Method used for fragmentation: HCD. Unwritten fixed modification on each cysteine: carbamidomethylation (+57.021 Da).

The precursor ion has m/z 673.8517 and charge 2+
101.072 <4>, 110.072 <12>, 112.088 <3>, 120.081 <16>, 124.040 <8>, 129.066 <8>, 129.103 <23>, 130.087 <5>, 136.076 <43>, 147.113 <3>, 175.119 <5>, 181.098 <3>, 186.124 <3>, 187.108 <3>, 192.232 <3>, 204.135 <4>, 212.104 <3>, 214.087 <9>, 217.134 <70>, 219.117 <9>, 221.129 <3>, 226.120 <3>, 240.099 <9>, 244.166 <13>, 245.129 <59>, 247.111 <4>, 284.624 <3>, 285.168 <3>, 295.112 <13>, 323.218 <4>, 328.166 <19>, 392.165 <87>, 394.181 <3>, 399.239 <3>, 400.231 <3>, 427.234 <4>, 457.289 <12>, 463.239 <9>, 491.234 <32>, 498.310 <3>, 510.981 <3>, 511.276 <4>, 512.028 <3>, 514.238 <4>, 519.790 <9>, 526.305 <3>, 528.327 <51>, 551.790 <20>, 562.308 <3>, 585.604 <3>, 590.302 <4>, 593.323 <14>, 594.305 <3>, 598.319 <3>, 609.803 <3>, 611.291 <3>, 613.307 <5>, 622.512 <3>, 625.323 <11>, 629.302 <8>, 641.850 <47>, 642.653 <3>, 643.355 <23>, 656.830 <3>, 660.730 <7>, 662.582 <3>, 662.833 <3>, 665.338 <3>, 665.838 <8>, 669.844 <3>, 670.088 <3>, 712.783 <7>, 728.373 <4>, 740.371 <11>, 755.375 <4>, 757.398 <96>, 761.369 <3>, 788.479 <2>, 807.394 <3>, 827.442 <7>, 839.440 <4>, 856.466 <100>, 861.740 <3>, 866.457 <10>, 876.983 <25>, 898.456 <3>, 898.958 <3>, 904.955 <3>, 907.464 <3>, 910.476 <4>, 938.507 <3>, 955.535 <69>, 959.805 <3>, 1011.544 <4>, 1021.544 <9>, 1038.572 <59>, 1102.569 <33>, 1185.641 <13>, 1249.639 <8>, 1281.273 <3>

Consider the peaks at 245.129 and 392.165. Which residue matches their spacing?
A difference of 147.036 is observed; it matches methionine (M) with oxidation, residue mass 147.035.

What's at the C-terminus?
Lysine (K).

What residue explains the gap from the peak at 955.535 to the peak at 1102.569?
Observed difference: 147.034. Matching residue: methionine (M) with oxidation. Residue mass: 147.035.

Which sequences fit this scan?
- PFM[Oxidation]VVNDAGRPK, 99%

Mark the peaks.
147.113 y1 | 244.166 y2 | 457.289 y4 | 528.327 y5 | 643.355 y6 | 757.398 y7 | 856.466 y8 | 955.535 y9 | 1102.569 y10 | 551.790 y10^2+ | 1249.639 y11 | 625.323 y11^2+ | 245.129 b2 | 392.165 b3 | 491.234 b4 | 590.302 b5 | 129.103 y1-H2O | 130.087 y1-NH3 | 740.371 y7-NH3 | 839.440 y8-NH3 | 938.507 y9-NH3 | 1038.572 y10-CH4SO | 519.790 y10-CH4SO^2+ | 1185.641 y11-CH4SO | 593.323 y11-CH4SO^2+ | 328.166 b3-CH4SO | 427.234 b4-CH4SO | 526.305 b5-CH4SO | 755.375 b7-CH4SO | 217.134 a2 | 463.239 a4 | 562.308 a5 | 641.850 parent-CH4SO^2+ | 665.338 parent-NH3^2+ | 101.072 AG-CO internal | 129.066 AG internal | 219.117 M[Oxidation]V-CO internal | 247.111 M[Oxidation]V internal | 285.168 AGR internal | 295.112 FM[Oxidation] internal | 394.181 FM[Oxidation]V internal | 112.088 immonium R-NH3 | 120.081 immonium F

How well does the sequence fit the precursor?
m/z calculated: 673.8479. Resulting error: +5.6 ppm.

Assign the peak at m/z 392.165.
The peak at m/z 392.165 is the ion b3, which here means the first 3 residues (PFM), charge 1+.